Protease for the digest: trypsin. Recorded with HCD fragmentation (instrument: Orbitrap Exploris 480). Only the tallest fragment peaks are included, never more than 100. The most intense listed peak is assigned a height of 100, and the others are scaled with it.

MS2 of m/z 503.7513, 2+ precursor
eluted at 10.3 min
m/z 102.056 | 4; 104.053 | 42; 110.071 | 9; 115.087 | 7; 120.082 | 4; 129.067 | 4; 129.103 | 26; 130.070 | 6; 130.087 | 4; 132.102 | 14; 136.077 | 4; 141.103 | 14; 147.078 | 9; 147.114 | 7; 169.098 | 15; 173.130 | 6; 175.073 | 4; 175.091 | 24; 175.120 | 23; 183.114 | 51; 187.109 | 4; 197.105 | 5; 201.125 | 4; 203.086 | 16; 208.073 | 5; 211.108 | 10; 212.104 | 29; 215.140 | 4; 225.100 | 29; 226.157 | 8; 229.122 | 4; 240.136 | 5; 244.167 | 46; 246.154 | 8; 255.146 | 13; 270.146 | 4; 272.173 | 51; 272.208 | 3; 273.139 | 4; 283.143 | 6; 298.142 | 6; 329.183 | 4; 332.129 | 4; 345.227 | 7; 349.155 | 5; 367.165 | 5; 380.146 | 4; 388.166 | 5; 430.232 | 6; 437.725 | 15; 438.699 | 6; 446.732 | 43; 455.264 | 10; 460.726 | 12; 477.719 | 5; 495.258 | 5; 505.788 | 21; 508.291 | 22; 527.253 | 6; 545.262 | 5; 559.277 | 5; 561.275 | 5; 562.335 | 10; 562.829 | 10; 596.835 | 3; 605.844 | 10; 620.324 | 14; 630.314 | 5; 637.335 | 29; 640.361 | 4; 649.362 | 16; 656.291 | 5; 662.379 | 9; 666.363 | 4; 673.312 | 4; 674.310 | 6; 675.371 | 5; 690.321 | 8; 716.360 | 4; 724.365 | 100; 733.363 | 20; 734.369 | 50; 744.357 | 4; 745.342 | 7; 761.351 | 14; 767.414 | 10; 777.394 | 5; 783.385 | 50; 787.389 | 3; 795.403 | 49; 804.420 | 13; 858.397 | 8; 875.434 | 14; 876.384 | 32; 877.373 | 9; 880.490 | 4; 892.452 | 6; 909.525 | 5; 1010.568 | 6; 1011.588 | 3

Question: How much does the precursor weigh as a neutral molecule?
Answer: From (m/z − 1.00728) × 2 we get 1005.488 Da.

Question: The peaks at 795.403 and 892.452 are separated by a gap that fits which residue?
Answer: Here the gap is 97.049, a match for proline (P) with its residue mass of 97.053.

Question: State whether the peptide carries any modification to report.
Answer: No modifications to list.

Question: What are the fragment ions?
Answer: 175.120 = y1 +R, 345.227 = y3 +VA, 508.291 = y4 +Y, 637.335 = y5 +E, 724.365 = y6 +S, 795.403 = y7 +A, 892.452 = y8 +P, 446.732 = y8++, 212.104 = b3 +GGP, 283.143 = b4 +A, 761.351 = b8, 777.394 = y7-H2O, 875.434 = y8-NH3, 437.725 = y8-H2O++, 255.146 = a4, 380.146 = int. SEY, 102.056 = immonium E, 136.077 = immonium Y

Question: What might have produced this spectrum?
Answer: GGPASEYVAR (90%)
Probably mixed in: MAEKTEANL [z=2] - 132.102 = y1, 203.086 = b2, 332.129 = b3, 561.275 = b5, 675.371 = y6, 690.321 = b6, 804.420 = y7